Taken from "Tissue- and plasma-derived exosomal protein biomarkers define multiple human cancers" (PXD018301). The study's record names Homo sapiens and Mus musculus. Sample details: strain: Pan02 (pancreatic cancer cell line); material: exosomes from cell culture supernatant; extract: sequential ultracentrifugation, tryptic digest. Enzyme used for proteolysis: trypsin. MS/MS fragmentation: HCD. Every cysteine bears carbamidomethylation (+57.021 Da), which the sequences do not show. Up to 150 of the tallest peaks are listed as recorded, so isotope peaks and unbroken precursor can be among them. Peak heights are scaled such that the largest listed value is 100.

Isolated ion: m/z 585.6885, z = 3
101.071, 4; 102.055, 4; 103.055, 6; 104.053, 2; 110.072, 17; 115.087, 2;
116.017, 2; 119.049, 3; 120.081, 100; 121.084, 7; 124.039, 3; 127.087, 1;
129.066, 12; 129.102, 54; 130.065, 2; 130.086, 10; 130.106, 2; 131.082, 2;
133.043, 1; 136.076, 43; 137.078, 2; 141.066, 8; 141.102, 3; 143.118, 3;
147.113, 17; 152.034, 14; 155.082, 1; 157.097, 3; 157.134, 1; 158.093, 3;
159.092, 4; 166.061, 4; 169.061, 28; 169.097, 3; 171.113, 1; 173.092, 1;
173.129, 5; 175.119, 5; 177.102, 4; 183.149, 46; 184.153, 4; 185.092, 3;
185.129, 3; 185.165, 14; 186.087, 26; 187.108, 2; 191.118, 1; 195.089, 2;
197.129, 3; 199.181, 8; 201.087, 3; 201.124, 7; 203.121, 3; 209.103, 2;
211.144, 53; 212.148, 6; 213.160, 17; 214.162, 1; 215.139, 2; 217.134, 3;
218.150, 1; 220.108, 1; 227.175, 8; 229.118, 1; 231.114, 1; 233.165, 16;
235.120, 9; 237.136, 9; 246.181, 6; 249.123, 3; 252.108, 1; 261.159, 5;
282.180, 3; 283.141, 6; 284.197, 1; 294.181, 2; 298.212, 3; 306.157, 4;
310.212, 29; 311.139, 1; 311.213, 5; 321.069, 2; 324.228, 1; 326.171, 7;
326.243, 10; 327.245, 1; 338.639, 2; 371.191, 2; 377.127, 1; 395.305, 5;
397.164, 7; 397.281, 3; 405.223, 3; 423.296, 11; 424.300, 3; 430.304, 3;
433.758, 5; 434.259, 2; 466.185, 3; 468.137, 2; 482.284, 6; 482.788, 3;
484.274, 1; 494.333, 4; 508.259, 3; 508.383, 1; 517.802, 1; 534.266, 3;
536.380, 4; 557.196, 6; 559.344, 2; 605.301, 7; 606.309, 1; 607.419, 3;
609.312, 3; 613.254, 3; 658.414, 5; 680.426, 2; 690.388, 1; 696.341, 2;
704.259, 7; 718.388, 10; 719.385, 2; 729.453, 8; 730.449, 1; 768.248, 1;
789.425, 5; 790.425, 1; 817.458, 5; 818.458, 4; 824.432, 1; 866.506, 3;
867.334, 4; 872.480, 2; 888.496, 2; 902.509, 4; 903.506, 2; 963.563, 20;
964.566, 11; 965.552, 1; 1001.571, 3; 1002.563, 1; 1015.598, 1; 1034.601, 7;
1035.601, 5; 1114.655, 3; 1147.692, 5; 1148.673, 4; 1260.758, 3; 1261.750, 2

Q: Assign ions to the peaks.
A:
147.113 → y1
246.181 → y2
430.304 → y4
559.344 → y5
658.414 → y6
729.453 → y7
866.506 → y8
433.758 → y8(2+)
963.563 → y9
482.284 → y9(2+)
1034.601 → y10
517.802 → y10(2+)
1147.692 → y11
1260.758 → y12
680.426 → y13(2+)
186.087 → b2
283.141 → b3
129.102 → y1-H2O
130.086 → y1-NH3
169.061 → b2-NH3
690.388 → b14-NH3(2+)
158.093 → a2
282.180 → int(LAP)
284.197 → int(ALV)
298.212 → int(ILA)
306.157 → int(APH)
310.212 → int(PLV)
326.243 → int(LVI)
371.191 → int(AVEA)
397.281 → int(VILA)
405.223 → int(PHAV)
423.296 → int(PLVI)
534.266 → int(PHAVE)
536.380 → int(PLVIL)
605.301 → int(PHAVEA)
607.419 → int(PLVILA)
101.071 → Imm-Q
102.055 → Imm-E
110.072 → Imm-H
130.106 → y1-H2O iso1
311.213 → int(PLV) iso1
327.245 → int(LVI) iso1
424.300 → int(PLVI) iso1
434.259 → y8(2+) iso1
482.788 → y9(2+) iso1
606.309 → int(PHAVEA) iso1
964.566 → y9 iso1
1035.601 → y10 iso1

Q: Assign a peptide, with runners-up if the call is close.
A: GQPLVILAPHAVEALVK
Est. probability: 0.99

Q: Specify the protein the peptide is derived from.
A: Gag-Pol polyprotein (gag-pro-pol, G4V4Z1, Mus musculus), residues 1086 to 1102; the same sequence is also encoded elsewhere (other genes: 8).